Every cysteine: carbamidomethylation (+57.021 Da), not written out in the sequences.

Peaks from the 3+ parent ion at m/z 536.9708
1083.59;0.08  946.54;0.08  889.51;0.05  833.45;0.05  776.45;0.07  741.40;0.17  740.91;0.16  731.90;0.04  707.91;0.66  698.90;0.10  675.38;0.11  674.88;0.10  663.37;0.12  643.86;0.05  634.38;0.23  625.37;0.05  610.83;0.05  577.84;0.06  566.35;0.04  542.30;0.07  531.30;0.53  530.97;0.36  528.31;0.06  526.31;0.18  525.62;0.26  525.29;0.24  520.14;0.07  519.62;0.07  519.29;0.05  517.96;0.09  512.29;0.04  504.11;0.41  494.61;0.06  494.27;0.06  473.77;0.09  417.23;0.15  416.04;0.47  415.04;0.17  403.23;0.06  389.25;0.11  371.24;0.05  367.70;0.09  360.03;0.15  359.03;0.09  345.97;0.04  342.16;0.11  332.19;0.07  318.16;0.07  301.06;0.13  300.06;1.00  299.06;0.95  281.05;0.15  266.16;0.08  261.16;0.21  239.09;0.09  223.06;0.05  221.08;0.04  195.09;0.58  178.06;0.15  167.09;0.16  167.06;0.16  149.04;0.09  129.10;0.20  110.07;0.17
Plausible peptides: {"GHFHRVVIHHKGGK": "confident, 99%"}
Theoretical neutral mass: 1607.8909 Da
Error: -0.2 ppm
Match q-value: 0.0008
Protein: Semenogelin-1 (SEMG1, P04279)
Protein's organism: Homo sapiens
Observed mass: 1607.891 Da
Order not fixed by the main ion series: H4-R5
Fragment annotation: Imm-H 110.07, y1-H2O 129.10, a2 167.09, b2 195.09, y3 261.16, HK internal 266.16, b5++ 318.16, y6++ 332.19, b3 342.16, b6++ 367.70, y4-H2O 371.24, y4 389.25, b7++ 417.23, b8++ 473.77, y13+++ 517.96, y5 526.31, precursor-H2O+++ 530.97, precursor-NH3+++ 531.30, b9++ 542.30, b10++ 610.83, y11++ 634.38, y6 663.37, b11++ 674.88, b11++ iso1 675.38, y12++ 707.91, b13++ 731.90, y7 776.45, b7 833.45, b8 946.54, b9 1083.59

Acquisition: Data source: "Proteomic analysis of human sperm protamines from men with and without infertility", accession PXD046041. This sample is of Homo sapiens origin. Hypotonic sperm lysis, reduction/alkylation, HCl acid extraction and TCA precipitation of protamines; SDS-PAGE protamine 1/2 bands digested with trypsin, chymotrypsin or elastase; nanoLC C18 30 min gradient, Orbitrap Fusion Lumos data-dependent MS/MS. The sample: material: sperm; extract: acid-extracted protamines, gel bands of protamine 1 and 2. Protease for the digest: trypsin. These spectra were measured on Orbitrap Fusion Lumos.